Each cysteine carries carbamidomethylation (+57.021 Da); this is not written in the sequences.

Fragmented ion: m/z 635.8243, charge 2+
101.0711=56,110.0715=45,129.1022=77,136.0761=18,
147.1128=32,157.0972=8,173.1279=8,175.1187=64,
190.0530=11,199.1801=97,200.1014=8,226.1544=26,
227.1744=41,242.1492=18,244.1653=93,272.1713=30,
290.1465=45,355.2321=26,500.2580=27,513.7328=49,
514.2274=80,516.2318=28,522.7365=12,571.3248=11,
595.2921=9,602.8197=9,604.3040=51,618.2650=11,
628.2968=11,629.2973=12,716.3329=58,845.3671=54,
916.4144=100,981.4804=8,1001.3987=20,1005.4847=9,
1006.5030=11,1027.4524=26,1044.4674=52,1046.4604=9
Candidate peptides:
* LLQAESESTHR, 0.99
Mods: none | Chemical formula: C52H87N17O20 | Theoretical neutral mass: 1269.6313 Da | Bond coverage: 7 of 10 | Neutral mass: 1269.634 Da | Order taken from the database: S8-H10
Annotation:
101.0711: immonium Q
110.0715: immonium H
175.1187: y1
199.1801: a2
200.1014: int QA
227.1744: b2
242.1492: int LQ
355.2321: b3
500.2580: y4
513.7328: y9-H2O^2+
514.2274: y9-NH3^2+
522.7365: y9^2+
629.2973: y5
716.3329: y6
845.3671: y7
916.4144: y8
1027.4524: y9-NH3
1044.4674: y9

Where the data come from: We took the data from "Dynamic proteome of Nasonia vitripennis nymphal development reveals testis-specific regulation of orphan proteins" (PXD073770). Sample source (organism): Nasonia vitripennis. Enzymatic digestion was performed using trypsin. Mass spectrometer: Q Exactive HF.